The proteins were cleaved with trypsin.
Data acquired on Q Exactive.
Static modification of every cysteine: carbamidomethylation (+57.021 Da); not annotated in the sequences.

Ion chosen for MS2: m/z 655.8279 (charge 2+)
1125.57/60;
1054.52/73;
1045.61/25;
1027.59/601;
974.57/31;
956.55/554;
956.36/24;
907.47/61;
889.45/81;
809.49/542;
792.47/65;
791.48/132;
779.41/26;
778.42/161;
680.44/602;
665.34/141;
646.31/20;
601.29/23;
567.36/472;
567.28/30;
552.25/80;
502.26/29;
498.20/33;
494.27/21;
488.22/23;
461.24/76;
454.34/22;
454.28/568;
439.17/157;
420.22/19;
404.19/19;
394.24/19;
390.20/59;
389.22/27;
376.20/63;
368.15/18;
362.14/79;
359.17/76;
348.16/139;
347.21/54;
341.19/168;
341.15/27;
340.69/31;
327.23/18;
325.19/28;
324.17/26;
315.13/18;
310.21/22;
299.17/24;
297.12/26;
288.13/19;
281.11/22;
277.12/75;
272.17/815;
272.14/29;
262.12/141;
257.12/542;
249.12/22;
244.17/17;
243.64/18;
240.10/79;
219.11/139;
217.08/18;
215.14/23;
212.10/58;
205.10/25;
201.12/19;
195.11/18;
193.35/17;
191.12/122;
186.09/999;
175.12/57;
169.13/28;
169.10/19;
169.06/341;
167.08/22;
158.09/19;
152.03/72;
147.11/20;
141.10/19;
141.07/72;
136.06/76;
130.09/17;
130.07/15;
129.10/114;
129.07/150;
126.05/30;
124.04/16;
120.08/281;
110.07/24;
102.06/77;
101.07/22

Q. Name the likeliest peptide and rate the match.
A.
1) QGVPYTLLS(+79.97)PR (98%)

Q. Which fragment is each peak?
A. [(101.07, "a1"), (158.09, "a2"), (169.06, "b2-NH3"), (175.12, "y1"), (186.09, "b2"), (215.14, "TL internal"), (272.17, "y2"), (324.17, "y5-H2O++"), (341.19, "y3-H3PO4"), (439.17, "y3"), (454.28, "y4-H3PO4"), (461.24, "VPYT internal"), (552.25, "y4"), (567.36, "y5-H3PO4"), (646.31, "b6"), (665.34, "y5"), (1027.59, "y9-H3PO4"), (1125.57, "y9")]

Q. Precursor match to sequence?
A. The m/z should be 655.8289 in theory, so the error is -1.5 ppm.

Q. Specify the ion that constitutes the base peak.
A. For m/z 186.09, the assignment is b2: the first 2 residues (QG), charge 1+.

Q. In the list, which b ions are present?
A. b2 and b6.

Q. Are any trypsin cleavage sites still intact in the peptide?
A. It has none.